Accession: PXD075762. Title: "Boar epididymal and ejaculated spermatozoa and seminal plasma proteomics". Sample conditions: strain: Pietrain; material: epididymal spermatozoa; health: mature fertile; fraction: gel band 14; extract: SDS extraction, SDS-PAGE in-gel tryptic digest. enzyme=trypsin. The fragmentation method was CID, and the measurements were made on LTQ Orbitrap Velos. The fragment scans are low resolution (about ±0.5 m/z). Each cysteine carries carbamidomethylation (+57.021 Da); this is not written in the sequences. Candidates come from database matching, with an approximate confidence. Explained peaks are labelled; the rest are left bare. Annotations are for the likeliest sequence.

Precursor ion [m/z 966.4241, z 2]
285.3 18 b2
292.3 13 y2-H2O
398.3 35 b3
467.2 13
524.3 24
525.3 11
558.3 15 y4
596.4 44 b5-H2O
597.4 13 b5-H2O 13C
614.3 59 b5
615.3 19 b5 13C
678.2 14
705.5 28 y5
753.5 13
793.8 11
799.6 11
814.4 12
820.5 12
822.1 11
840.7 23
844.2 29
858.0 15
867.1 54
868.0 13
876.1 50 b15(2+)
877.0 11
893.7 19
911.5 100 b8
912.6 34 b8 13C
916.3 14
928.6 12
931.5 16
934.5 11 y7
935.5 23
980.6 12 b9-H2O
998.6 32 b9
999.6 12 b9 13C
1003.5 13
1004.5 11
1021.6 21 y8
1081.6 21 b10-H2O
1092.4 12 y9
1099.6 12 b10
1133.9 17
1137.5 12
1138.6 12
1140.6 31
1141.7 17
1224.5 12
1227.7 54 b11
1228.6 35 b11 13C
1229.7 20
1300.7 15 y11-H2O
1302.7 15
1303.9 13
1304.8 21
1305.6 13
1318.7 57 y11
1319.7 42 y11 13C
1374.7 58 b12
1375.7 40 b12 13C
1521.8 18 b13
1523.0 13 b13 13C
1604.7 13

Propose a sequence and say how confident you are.
FHLSEPEASTQFM[Oxidation]TQY
Assignment confidence: confident

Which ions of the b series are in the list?
b2, b3, b5, b8, b9, b10, b11, b12, b13 and b15.

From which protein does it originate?
Phosphatidylethanolamine binding protein 4 (PEBP4, A0A4X1VEI0), residues 272 to 287; the same sequence is also encoded elsewhere (other genes: 1).

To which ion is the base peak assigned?
The signal at m/z 911.5 is annotated b8: the first 8 residues (FHLSEPEA), charge 1+.